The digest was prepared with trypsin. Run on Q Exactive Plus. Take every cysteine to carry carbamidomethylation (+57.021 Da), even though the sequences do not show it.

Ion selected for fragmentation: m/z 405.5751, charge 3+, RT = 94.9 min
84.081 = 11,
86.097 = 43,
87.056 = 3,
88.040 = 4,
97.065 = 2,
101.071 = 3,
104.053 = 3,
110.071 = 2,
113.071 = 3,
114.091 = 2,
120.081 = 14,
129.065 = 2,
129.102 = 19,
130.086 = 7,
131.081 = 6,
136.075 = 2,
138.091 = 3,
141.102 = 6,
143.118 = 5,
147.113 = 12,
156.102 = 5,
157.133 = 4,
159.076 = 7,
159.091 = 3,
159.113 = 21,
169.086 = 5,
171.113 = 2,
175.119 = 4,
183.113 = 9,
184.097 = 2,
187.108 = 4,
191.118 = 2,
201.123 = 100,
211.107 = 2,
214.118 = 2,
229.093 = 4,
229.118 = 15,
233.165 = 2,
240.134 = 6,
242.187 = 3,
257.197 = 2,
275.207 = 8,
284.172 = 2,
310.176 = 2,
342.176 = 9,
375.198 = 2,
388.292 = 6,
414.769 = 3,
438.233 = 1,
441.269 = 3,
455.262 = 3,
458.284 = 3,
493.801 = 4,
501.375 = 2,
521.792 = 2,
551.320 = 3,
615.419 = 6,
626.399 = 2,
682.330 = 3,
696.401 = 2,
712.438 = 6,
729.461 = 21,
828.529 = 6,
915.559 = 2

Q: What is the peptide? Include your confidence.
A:
  DLASVNNLLKK	0.99

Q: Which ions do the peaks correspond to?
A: 201.123 = a2; 86.097 = imm L/I; 159.113 = internal-SV-CO; 729.461 = y6; 129.102 = y1-H2O; 229.118 = b2; 147.113 = y1; 84.081 = imm K-NH3; 342.176 = internal-NNL; 275.207 = y2; 159.076 = internal-AS; 130.086 = y1-NH3; 131.081 = internal-AS-CO; 828.529 = y7; 712.438 = y6-NH3; 388.292 = y3; 615.419 = y5; 187.108 = internal-SV; 229.093 = internal-NN; 88.040 = a1; 493.801 = y9(2+); 414.769 = y7(2+); 242.187 = internal-LK; 455.262 = internal-NNLL; 87.056 = imm N; 458.284 = y8(2+); 915.559 = y8; 214.118 = internal-VN; 501.375 = y4; 257.197 = y2-H2O; 211.107 = b2-H2O

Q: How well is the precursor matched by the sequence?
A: Since the calculated m/z is 405.5750, the error works out to +0.4 ppm.

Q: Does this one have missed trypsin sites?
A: Total missed: 1 (after K10).

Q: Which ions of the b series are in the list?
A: b2.